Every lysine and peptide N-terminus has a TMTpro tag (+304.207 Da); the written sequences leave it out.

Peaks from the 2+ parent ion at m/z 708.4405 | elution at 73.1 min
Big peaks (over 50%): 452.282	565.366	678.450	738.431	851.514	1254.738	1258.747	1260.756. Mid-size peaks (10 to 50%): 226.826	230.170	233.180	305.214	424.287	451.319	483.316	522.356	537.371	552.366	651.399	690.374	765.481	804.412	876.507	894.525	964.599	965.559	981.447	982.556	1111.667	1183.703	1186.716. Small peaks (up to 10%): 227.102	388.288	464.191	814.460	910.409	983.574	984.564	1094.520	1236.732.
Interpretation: FILSEAK
Probability correct: 0.99
Alternative assignments: -
Molecular formula: C54[13C]14H112N10[15N]4O17 | Monoisotopic mass: 1414.8681 Da | Share of listed intensity explained: 57% | Backbone bonds with an ion: 6 of 6 | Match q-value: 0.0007 | Species: Bdellovibrio bacteriovorus | Measured neutral mass: 1414.866 Da
Marked peaks:
y1 451.319
y2 522.356
y3 651.399
y4 738.431
y5 851.514
y6 964.599
b1 452.282
b2 565.366
b3 678.450
b4 765.481
b5 894.525
b6 965.559
b5-H2O 876.507
a1 424.287
a2 537.371
cleaved tag 305.214

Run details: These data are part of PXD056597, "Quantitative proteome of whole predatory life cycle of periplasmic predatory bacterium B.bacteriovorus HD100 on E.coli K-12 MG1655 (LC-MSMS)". The biological material was derived from Bdellovibrio bacteriovorus HD100. Recorded for this sample: strain: HD100 and K-12 MG1655; material: cell pellet; genotype: wild type; medium: Ca/HEPES buffer. The proteins had been digested by trypsin. The instrument was Orbitrap Fusion Lumos.